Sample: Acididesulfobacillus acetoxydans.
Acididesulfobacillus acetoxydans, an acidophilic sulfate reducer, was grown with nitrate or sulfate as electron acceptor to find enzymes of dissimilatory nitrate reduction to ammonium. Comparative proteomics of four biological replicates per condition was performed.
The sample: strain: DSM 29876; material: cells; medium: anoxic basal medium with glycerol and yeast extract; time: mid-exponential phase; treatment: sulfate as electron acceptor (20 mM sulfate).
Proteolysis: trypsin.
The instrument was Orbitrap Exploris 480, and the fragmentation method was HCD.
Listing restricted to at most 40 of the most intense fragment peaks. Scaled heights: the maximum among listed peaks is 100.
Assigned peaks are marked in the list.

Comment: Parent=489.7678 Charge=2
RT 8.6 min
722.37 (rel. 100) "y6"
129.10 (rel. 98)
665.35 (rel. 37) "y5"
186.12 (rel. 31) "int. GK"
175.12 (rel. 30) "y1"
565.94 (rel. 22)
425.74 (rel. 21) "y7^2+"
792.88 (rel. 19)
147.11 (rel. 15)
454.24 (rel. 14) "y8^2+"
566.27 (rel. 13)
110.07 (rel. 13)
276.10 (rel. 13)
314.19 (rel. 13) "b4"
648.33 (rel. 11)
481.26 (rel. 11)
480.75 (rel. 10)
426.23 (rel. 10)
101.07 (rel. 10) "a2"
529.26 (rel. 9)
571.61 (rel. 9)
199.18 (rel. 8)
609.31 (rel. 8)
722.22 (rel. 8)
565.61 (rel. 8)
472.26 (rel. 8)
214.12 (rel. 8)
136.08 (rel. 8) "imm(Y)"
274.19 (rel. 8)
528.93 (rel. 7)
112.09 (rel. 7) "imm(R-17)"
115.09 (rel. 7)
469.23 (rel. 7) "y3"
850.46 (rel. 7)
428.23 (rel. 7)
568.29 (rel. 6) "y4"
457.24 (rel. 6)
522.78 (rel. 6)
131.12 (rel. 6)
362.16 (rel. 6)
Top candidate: AGKGPVYMR - 99%
Modified residues: none; Elemental formula: C43H71N13O11S; Monoisotopic mass: 977.5117 Da; Bond coverage: 7 of 8; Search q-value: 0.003; Protein: Adenylyl-sulfate reductase (DEACI_0465, A0A8S0XAH9); Organism: Acididesulfobacillus acetoxydans; Specificity: one end was not made by the enzyme; Residues the ladder does not order: Y7-M8